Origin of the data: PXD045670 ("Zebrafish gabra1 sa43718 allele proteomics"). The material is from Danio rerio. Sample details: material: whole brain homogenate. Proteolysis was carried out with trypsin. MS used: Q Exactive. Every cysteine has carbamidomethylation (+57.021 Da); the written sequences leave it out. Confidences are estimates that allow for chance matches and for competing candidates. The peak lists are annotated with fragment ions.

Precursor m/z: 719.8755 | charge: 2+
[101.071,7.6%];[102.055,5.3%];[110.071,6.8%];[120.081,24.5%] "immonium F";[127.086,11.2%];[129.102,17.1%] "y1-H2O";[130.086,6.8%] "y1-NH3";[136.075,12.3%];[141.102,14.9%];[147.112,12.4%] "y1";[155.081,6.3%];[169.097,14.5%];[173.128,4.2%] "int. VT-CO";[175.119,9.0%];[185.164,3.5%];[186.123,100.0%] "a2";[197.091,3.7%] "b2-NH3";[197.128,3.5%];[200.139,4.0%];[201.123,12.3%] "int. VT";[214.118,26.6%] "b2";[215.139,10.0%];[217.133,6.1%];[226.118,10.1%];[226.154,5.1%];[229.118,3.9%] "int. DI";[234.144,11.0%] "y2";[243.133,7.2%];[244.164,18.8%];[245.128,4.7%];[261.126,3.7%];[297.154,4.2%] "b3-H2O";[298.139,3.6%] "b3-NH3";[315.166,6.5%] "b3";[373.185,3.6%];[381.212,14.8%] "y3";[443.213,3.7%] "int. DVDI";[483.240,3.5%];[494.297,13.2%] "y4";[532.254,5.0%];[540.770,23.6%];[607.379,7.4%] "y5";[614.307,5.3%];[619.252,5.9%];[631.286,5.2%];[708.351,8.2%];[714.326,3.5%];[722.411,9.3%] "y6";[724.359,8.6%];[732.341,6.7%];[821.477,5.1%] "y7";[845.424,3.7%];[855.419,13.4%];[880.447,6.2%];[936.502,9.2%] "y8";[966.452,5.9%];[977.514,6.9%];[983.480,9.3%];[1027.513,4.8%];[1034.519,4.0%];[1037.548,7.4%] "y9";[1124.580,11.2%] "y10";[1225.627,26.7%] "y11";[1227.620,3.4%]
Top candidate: NVTSTDVDIIFSK (prob. 0.99)
Modified residues: none; Molecular formula: C63H103N15O23; Calculated mass: 1437.7351 Da; Error: +0.9 ppm; Matched intensity: 53%; Backbone bonds with an ion: 11 of 12; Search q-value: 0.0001; From protein: Tubulin polymerization-promoting protein family member 2 (tppp2, E7FA56); Taxon: Danio rerio